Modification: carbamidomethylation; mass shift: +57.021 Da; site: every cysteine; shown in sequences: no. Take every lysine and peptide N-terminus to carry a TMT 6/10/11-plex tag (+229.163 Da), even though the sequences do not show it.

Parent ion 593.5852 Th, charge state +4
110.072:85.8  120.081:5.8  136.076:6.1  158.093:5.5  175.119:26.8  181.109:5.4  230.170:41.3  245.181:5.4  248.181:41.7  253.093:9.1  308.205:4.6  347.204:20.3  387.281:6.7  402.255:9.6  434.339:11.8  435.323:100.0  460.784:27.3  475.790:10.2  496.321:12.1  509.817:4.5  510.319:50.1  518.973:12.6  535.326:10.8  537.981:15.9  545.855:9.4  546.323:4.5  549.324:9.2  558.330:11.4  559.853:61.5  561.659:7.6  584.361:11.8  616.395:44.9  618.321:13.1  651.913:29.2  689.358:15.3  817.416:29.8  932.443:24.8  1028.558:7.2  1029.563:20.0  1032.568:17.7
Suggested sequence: KGFEVVLAHDGAAGVDTAR (very strong)
Precursor error: +2.3 ppm; Bond coverage: 12 of 18; Residues whose order the peaks leave open: K1-E4, G14-D16, T17-A18
Peak assignments:
* 110.072 = H immonium
* 120.081 = F immonium
* 158.093 = y1-NH3
* 175.119 = y1
* 230.170 = cleaved tag
* 253.093 = internal HD
* 347.204 = y3
* 460.784 = b4(2+)
* 510.319 = b5(2+)
* 518.973 = b10(3+)
* 537.981 = b11(3+)
* 559.853 = b6(2+)
* 561.659 = b12(3+)
* 616.395 = b7(2+)
* 618.321 = y6
* 651.913 = b8(2+)
* 689.358 = y7
* 817.416 = y9
* 932.443 = y10

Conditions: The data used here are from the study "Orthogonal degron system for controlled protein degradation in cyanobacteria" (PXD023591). The sample was taken from Synechococcus elongatus PCC 7942 = FACHB-805. The sample was digested using trypsin.